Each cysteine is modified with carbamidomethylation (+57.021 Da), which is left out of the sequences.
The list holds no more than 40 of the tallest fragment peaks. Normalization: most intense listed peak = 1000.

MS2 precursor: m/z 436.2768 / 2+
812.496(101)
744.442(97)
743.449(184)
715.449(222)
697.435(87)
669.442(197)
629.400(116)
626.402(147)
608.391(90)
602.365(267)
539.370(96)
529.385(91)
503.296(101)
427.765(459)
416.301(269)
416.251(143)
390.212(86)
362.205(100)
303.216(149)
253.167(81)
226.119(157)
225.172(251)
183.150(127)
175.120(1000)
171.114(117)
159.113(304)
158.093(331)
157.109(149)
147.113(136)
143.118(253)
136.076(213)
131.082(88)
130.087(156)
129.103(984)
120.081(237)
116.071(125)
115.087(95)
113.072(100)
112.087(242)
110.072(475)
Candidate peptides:
  RIVLGSAR - 99%
PTMs: none; Mass error: -1.0 ppm; Cleavages seen: 7 of 7; Protein match: Pentafunctional AROM polypeptide (aro-1, Q8X071); Protein positions: 239-246; Species: Neurospora crassa; Observed mass: 870.539 Da
Fragment annotation:
mz,ion
175.120,y1
390.212,y4
503.296,y5
602.365,y6
715.449,y7
539.370,b5
626.402,b6
697.435,b7
157.109,y1-H2O
158.093,y1-NH3
253.167,b2-NH3
608.391,b6-H2O
669.442,a7
427.765,p-NH3++
112.087,Imm-R-NH3

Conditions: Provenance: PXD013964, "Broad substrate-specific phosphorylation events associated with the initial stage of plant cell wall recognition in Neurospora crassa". Organism of origin: Neurospora crassa. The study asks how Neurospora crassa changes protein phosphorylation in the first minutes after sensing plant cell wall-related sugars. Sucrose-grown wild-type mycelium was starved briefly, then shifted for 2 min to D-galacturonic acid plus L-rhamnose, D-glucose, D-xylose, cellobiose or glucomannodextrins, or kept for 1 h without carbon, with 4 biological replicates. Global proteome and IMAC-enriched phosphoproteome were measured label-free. Recorded for this sample: strain: FGSC 2489; genotype: wild type; medium: Vogel's salts, pre-grown on 2% sucrose; treatment: D-xylose; dose: 2 mM; time: 2 minute. Protease: trypsin. Instrument | Q Exactive.